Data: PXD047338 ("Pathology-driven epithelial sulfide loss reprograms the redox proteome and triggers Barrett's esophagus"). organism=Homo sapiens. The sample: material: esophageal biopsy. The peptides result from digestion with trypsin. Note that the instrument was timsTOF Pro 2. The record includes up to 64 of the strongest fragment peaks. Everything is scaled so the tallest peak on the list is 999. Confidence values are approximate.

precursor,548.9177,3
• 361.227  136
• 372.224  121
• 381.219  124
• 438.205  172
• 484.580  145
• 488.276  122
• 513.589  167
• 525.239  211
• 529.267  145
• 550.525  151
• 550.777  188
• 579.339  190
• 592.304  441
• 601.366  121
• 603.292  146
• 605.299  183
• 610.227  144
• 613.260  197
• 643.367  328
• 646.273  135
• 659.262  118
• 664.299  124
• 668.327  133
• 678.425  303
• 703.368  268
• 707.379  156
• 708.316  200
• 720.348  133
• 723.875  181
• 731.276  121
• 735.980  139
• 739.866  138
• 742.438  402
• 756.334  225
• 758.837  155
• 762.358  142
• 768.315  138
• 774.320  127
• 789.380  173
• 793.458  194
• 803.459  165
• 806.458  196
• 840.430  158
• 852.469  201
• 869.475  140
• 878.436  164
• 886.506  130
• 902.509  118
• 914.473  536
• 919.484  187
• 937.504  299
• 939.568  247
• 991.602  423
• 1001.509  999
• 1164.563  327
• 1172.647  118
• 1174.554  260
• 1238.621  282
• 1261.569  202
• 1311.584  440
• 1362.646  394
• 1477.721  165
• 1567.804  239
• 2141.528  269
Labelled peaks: 643.367 y5, 742.438 y6 +V, 914.473 y8 +GD, 1001.509 y9 +S, 1164.563 y10 +Y, 1311.584 y11 +M(ox), 525.239 y13+++ +FD, 731.276 b6, 793.458 y7-CH4SO, 840.430 y7-NH3, 937.504 y9-CH4SO
Proposed sequence: AFDM(ox)YSGDVM(ox)HLVK (prob. 0.90)
Elemental formula: C72H109N17O23S2
Calculated mass: 1643.7324 Da
Precursor error: -0.7 ppm
Matched intensity: 29%
Bonds covered: 7 of 13
Neutral mass: 1643.731 Da
Stretches of unproven order: F2-D3, G7-D8, M10-K14